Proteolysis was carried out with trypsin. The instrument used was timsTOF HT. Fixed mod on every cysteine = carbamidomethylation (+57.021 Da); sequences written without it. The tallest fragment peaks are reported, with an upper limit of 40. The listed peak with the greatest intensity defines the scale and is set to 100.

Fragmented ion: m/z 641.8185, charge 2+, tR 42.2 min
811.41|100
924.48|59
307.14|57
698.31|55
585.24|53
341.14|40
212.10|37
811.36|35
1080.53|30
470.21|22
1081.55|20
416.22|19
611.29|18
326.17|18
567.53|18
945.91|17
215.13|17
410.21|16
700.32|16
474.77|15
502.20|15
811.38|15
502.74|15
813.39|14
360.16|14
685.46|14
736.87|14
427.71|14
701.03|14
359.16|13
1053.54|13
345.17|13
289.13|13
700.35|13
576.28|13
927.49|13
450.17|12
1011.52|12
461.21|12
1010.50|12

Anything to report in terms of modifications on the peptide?
None.

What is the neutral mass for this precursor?
Multiplying (m/z − 1.00728) by 2 gives a neutral mass of 1281.622 Da.

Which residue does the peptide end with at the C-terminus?
Lysine, K.

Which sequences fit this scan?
{"GATEIILDYCK": 0.99}

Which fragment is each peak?
y2+ (307.14); y3+ (470.21); y4+ (585.24); y5+ (698.31); y6+ (811.41); y7+ (924.48); y8+ (1053.54); b4+ (359.16); b3-H2O+ (212.10); b4-H2O+ (341.14)

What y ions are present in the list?
y2, y3, y4, y5, y6, y7 and y8.